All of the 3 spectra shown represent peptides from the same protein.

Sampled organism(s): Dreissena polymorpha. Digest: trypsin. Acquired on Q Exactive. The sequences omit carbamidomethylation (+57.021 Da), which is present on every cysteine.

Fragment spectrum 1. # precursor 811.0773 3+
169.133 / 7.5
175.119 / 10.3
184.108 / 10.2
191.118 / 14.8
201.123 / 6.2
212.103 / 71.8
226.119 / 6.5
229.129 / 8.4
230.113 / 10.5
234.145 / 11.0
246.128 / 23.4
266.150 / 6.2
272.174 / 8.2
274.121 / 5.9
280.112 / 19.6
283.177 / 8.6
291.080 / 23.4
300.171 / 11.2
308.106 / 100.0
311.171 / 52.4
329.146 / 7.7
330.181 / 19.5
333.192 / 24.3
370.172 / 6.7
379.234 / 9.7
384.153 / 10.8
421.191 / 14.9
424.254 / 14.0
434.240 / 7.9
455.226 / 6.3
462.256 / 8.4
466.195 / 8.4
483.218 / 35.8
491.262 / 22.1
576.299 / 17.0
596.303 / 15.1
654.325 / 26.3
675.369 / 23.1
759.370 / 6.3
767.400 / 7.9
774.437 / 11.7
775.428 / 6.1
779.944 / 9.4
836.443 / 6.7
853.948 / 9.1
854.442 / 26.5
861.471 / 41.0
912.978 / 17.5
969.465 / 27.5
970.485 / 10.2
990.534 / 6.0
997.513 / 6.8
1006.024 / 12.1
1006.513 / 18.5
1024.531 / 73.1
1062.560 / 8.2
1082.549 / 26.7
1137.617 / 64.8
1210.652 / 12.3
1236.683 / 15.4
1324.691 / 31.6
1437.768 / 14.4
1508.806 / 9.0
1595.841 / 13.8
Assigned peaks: 280.11 -> a2, 308.11 -> b2, 333.19 -> y2, 421.19 -> b3, 434.24 -> y3, 491.26 -> y4, 654.33 -> y5, 853.95 -> y15-NH3^2+, 854.44 -> y7, 912.98 -> y16^2+, 969.47 -> y8, 997.51 -> y17-NH3^2+, 1006.02 -> y17^2+, 1062.56 -> y18^2+, 1082.55 -> y9, 1210.65 -> y10, 1324.69 -> y11, 1437.77 -> y12, 1508.81 -> y13, 1595.84 -> y14
Call: FCIWTQSAINKLDSIYGTWK (confidence 0.99)

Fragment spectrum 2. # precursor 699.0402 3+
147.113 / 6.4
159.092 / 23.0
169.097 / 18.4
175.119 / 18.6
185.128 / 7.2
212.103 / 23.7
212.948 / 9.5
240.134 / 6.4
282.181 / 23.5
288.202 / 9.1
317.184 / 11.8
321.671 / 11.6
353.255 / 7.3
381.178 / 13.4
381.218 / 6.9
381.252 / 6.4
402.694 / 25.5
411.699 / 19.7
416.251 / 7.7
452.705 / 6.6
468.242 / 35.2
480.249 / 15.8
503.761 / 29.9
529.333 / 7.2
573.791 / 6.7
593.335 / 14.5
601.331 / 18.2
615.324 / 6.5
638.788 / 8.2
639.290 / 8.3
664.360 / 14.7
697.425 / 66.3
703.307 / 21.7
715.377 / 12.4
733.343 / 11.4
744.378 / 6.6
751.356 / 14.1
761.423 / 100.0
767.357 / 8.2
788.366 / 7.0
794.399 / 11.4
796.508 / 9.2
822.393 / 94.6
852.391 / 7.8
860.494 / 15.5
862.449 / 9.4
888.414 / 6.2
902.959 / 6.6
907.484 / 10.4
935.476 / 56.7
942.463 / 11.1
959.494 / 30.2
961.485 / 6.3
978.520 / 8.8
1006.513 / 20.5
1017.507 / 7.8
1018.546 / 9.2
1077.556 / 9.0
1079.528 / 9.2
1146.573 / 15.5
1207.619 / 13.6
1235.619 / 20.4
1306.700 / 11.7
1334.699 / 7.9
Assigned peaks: 147.11 -> y1, 169.10 -> int PA, 185.13 -> int AL, 282.18 -> int PAL, 317.18 -> y3-CH4SO, 381.18 -> y3, 381.22 -> y7^2+, 381.25 -> int VPAL, 402.69 -> b7-H2O^2+, 411.70 -> b7^2+, 416.25 -> y4-CH4SO, 468.24 -> b8^2+, 480.25 -> y4, 503.76 -> b9^2+, 529.33 -> y5-CH4SO, 573.79 -> b11-H2O^2+, 593.34 -> y5, 697.43 -> y7-CH4SO, 733.34 -> b6-H2O, 751.36 -> b6, 761.42 -> y7, 794.40 -> a7, 822.39 -> b7, 860.49 -> y8, 907.48 -> a8, 935.48 -> b8, 961.49 -> y19-NH3^2+, 978.52 -> a9, 1006.51 -> b9, 1077.56 -> b10, 1146.57 -> b11-H2O, 1207.62 -> a12, 1235.62 -> b12, 1306.70 -> a13, 1334.70 -> b13
Call: RYALCSALAASAVPALVM[+15.9949]SK (confidence 0.99)

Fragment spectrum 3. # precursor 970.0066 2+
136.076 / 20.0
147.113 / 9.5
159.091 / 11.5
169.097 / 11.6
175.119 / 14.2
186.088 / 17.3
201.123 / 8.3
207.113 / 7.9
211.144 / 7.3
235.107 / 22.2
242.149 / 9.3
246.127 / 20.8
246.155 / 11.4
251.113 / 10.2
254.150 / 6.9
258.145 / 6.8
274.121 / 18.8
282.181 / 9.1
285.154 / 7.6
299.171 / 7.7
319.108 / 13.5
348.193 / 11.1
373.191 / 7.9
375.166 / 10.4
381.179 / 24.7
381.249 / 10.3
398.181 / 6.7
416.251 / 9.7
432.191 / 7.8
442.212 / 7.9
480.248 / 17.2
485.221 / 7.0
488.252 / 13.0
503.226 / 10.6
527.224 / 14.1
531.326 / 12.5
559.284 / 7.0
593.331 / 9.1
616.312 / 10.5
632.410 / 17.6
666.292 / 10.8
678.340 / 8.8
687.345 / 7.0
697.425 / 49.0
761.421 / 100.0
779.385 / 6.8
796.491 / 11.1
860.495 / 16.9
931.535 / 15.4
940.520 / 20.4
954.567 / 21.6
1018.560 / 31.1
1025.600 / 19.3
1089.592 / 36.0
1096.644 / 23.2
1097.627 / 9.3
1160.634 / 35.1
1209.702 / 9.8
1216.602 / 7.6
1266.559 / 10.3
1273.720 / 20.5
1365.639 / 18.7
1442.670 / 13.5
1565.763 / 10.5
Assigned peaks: 136.08 -> Imm-Y, 147.11 -> y1, 169.10 -> int PA, 207.11 -> a2, 235.11 -> b2, 246.13 -> int LC-CO, 258.15 -> int SAV, 274.12 -> int LC, 282.18 -> int PAL, 319.11 -> int CSA, 348.19 -> b3, 381.18 -> y3, 381.25 -> int VPAL, 416.25 -> y4-CH4SO, 432.19 -> int ALCS, 480.25 -> y4, 593.33 -> y5, 666.29 -> b6, 697.43 -> y7-CH4SO, 761.42 -> y7, 779.39 -> b7, 796.49 -> y8-CH4SO, 860.50 -> y8, 931.54 -> y9, 954.57 -> y10-CH4SO, 1018.56 -> y10, 1025.60 -> y11-CH4SO, 1089.59 -> y11, 1160.63 -> y12, 1273.72 -> y13
Call: YALCSALAASAVPALVM[+15.9949]SK (confidence 0.99)

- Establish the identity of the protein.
  Large ribosomal subunit protein uL4 C-terminal domain-containing protein (DPMN_106586, A0A9D4QJX5).

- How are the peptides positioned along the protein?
  RYALCSALAASAVPALVMSK (119-138), YALCSALAASAVPALVMSK (120-138), FCIWTQSAINKLDSIYGTWK (247-266).

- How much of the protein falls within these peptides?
  They cover 10% of the protein, 40 of its 382 residues.